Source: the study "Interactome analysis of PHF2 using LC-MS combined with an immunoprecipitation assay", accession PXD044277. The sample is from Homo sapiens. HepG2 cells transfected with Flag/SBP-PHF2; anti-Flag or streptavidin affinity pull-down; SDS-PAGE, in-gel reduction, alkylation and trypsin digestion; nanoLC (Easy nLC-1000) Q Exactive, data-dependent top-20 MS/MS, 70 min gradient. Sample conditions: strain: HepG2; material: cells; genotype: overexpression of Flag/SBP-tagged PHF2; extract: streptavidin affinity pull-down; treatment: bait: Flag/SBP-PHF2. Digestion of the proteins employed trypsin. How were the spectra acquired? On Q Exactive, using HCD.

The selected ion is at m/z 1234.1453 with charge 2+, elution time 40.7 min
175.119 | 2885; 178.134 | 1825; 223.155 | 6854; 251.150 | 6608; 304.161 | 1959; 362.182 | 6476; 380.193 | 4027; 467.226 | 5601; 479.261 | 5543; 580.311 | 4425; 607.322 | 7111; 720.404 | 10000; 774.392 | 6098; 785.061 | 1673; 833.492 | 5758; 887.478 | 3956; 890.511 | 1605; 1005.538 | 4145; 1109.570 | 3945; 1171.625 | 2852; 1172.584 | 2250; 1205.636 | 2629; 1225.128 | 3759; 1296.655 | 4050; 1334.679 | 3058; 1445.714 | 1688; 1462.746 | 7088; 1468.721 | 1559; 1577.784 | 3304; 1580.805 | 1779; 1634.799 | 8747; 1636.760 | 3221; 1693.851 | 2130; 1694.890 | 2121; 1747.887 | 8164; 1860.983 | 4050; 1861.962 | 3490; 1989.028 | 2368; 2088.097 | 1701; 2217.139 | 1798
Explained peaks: 175.119 (y1); 304.161 (y2); 467.226 (y3); 580.311 (y4); 774.392 (y5); 887.478 (y6); 1171.625 (y9); 1334.679 (y10); 1462.746 (y11); 1577.784 (y12); 1634.799 (y13); 1747.887 (y14); 1860.983 (y15); 1989.028 (y16); 2088.097 (y17); 2217.139 (y18); 251.150 (b2); 380.193 (b3); 479.261 (b4); 607.322 (b5); 720.404 (b6); 833.492 (b7); 890.511 (b8); 1005.538 (b9); 1296.655 (b11); 1580.805 (b14); 1445.714 (y11-NH3); 362.182 (b3-H2O); 223.155 (a2); 1225.128 (p-H2O 2+)
Peptide: HIEVQILGDQYGNILH[Carbamidomethyl]LYER - high
Modifications: carbamidomethylation on H16
Formula: C111H171N31O33
Precursor mass error: +4.2 ppm
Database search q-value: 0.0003
Source protein: Pyruvate carboxylase, mitochondrial (PC, P11498)
Species: Homo sapiens